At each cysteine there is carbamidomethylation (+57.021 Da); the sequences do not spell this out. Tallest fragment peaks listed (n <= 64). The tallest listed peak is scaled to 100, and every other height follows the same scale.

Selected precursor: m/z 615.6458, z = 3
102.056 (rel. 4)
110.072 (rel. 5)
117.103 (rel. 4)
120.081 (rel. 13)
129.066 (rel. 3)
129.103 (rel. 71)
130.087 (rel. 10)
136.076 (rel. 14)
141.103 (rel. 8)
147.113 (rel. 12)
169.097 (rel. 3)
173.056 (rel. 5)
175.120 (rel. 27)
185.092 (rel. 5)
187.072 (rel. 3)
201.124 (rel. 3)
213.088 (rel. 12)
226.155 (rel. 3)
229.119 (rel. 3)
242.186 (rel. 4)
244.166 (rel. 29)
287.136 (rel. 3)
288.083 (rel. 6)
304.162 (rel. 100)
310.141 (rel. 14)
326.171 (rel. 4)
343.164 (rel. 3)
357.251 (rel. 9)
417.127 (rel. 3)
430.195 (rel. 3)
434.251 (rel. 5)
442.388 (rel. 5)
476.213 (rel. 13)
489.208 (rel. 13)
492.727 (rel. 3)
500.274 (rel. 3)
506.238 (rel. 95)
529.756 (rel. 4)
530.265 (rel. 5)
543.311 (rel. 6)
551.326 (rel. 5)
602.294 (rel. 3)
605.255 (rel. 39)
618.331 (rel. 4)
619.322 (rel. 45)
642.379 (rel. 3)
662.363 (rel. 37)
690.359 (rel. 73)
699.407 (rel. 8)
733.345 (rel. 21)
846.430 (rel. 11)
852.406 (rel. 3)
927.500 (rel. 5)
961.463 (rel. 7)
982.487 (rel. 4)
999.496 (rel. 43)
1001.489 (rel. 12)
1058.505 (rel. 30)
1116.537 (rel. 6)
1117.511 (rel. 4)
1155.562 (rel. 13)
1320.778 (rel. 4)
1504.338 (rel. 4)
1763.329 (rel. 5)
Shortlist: {"RSFDIAPPDLKEGDER": "99%"}
Theoretical neutral mass: 1843.9064 Da
Precursor error: +4.9 ppm
Neutral mass: 1843.916 Da
Stretches of unproven order: R1-D4, G13-D14
Fragment ions: 175.120 [y1 +R], 304.162 [y2 +E], 476.213 [y4 +GD], 605.255 [y5 +E], 733.345 [y6 +K], 846.430 [y7 +L], 961.463 [y8 +D], 1058.505 [y9 +P], 529.756 [y9++], 1155.562 [y10 +P], 506.238 [b4], 619.322 [b5 +I], 690.359 [b6 +A], 999.496 [b9 +PPD], 287.136 [y2-NH3], 489.208 [b4-NH3], 602.294 [b5-NH3], 662.363 [a6], 141.103 [int AP-CO], 169.097 [int AP], 173.056 [int GD], 185.092 [int PD-CO], 187.072 [int EG], 201.124 [int DI-CO], 213.088 [int PD], 229.119 [int DI], 242.186 [int LK], 310.141 [int PPD], 326.171 [int PDL], 430.195 [int KEGD], 102.056 [Imm-E], 120.081 [Imm-F]

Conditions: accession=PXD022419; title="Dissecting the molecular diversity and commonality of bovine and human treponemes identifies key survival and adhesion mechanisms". Conditions of this sample: material: cell pellet. The enzyme used for digestion was trypsin. Note that the instrument was Q Exactive.